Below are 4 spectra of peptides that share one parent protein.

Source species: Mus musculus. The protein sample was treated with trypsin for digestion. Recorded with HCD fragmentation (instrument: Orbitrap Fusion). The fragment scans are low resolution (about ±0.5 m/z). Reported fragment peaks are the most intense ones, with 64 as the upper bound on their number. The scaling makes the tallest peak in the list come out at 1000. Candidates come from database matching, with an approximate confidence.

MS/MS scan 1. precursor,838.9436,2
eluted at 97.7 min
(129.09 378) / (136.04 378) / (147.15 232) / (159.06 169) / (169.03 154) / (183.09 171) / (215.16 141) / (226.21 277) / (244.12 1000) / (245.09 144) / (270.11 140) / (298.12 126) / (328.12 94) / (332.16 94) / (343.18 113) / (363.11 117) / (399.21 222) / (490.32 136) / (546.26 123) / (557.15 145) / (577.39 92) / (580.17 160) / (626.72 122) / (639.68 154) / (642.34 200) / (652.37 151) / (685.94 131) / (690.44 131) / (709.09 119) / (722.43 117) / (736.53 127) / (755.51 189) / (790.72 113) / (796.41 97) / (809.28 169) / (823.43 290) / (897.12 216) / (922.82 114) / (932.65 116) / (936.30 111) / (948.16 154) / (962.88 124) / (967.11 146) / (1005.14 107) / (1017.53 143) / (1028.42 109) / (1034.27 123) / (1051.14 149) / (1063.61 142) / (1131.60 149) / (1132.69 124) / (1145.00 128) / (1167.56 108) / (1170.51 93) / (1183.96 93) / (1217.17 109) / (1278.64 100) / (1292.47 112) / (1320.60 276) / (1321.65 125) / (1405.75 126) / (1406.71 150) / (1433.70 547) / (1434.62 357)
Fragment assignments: 147.15 y1, 244.12 y2, 642.34 y5, 755.51 y6, 1131.60 y9, 1278.64 y10, 690.44 y11++, 298.12 b2, 399.21 b3, 546.26 b4, 823.43 b6, 1320.60 b10, 1433.70 b11, 129.09 y1-H2O, 226.21 y2-H2O, 270.11 a2, 1405.75 a11, 1017.53 y8 or b8-H2O, 136.04 Y immonium, 159.06 W immonium, 1132.69 y9 isotope, 1321.65 b10 isotope, 1434.62 b11 isotope
Match: (pyro)-QWTFNYVLRELPK (99%)

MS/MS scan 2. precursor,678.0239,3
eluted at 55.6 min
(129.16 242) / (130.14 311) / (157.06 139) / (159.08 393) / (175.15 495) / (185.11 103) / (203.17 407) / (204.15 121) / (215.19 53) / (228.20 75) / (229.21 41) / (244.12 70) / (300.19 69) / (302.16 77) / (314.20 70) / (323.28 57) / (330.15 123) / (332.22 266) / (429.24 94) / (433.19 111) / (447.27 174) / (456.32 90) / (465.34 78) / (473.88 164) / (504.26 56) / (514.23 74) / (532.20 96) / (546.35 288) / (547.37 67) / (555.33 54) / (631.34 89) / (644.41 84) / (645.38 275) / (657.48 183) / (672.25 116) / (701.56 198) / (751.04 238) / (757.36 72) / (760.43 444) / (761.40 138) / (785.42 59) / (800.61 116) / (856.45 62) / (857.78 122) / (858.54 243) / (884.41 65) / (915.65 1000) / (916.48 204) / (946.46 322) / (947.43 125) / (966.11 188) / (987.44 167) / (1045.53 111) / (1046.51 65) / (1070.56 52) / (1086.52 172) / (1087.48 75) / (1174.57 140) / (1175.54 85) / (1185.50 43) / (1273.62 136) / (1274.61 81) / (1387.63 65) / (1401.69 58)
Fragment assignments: 204.15 y2, 332.22 y3, 447.27 y4, 546.35 y5, 645.38 y6, 323.28 y6++, 760.43 y7, 946.46 y8, 473.88 y8++, 1045.53 y9, 1174.57 y10, 1273.62 y11, 1401.69 y12, 701.56 y12++, 751.04 y13++, 800.61 y14++, 857.78 y15++, 915.65 y16++, 966.11 y17++, 644.41 y17+++, 203.17 b2, 433.19 b4, 532.20 b5, 631.34 b6, 987.44 b9, 1086.52 b10, 1387.63 b12, 129.16 y1-H2O, 130.14 y1-NH3, 314.20 y3-H2O, 429.24 y4-H2O, 185.11 b2-H2O, 300.19 b3-H2O, 175.15 a2, 504.26 a5, 672.25 prec-H2O+++, 159.08 W immonium, 547.37 y5 isotope, 761.40 y7 isotope, 947.43 y8 isotope, 1046.51 y9 isotope, 1087.48 b10 isotope, 1175.54 y10 isotope, 1274.61 y11 isotope
Match: TTDDVVKVEVWDVVDKGK (99%)

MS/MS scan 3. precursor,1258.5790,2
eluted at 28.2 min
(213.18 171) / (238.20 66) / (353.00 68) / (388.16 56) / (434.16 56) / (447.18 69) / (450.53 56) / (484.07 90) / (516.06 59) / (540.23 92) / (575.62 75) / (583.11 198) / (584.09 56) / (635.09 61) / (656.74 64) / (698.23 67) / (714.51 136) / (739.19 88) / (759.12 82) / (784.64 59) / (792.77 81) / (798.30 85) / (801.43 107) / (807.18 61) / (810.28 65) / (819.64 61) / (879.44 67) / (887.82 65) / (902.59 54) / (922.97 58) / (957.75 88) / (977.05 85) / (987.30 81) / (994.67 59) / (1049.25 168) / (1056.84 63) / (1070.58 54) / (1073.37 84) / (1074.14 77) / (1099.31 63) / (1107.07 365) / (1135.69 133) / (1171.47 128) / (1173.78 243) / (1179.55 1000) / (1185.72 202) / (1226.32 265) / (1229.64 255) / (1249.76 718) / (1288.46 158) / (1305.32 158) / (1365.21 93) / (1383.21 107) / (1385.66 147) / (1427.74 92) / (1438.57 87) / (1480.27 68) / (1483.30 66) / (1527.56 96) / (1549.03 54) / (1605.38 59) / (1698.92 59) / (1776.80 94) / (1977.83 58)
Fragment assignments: 447.18 y4, 801.43 y7, 957.75 y8, 1173.78 y10, 1288.46 y11, 1977.83 y18, 1179.55 y21++, 798.30 b8, 1185.72 b22++, 784.64 y7-NH3, 1385.66 y12-H2O, 238.20 b3-H2O, 994.67 b10-H2O, 1698.92 b16-NH3, 1249.76 prec-H2O++
Match: GTPPWSDGLTTDDSERPQEGKDK (99%)

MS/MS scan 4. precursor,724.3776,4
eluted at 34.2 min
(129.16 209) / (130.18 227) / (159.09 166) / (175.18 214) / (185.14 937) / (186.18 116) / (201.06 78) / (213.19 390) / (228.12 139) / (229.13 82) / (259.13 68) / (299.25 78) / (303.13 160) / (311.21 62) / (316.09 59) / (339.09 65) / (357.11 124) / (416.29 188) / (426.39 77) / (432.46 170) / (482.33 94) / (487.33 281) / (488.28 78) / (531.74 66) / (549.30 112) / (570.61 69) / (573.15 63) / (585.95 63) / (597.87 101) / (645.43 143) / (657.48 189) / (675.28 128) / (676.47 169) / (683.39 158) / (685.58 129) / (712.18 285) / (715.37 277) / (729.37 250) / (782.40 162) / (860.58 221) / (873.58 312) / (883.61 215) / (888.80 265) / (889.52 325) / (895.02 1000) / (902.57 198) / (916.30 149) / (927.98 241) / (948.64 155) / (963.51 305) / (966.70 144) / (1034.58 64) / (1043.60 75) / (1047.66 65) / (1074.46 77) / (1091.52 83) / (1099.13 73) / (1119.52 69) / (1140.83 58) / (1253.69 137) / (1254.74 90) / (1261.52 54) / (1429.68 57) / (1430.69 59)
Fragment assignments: 175.18 y1, 303.13 y2, 416.29 y3, 487.33 y4, 729.37 y6, 963.51 y8, 482.33 y8++, 1091.52 y9, 1261.52 y11, 1429.68 y13, 715.37 y13++, 895.02 y25+++, 927.98 y26+++, 213.19 b2, 357.11 b4, 782.40 b8, 902.57 b18++, 966.70 b19++, 1140.83 b22++, 185.14 a2, 488.28 y4 isotope, 1430.69 y13 isotope
Match: LVGSEQAPGRDKNIPAGLQSM(ox)NQALQR (99%)

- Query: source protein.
  Rab-like protein 6 (Rabl6, Q5U3K5).

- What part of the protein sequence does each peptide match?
  LVGSEQAPGRDKNIPAGLQSMNQALQR (8-34), TTDDVVKVEVWDVVDKGK (89-106), QWTFNYVLRELPK (152-164), GTPPWSDGLTTDDSERPQEGKDK (525-547).

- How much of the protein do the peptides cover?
  Coverage: 81 of 725 residues, 11%.